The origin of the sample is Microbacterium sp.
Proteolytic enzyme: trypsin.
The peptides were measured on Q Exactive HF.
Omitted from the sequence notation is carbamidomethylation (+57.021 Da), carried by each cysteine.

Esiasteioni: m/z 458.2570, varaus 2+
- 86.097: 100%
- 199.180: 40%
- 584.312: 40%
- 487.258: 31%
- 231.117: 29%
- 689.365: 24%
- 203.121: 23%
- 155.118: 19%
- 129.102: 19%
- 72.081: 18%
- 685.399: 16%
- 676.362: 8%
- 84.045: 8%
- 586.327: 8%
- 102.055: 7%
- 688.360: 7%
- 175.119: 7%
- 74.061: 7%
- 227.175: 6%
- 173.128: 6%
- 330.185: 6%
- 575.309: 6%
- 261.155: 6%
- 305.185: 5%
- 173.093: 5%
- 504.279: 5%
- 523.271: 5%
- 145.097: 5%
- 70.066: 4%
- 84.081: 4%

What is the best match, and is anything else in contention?
1. VMVVPGSAR, 99%

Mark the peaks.
mz,ion
175.119,y1
487.258,y5
586.327,y6
685.399,y7
231.117,b2
330.185,b3
203.121,a2
70.066,Imm-P
72.081,Imm-V

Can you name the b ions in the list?
b2 and b3.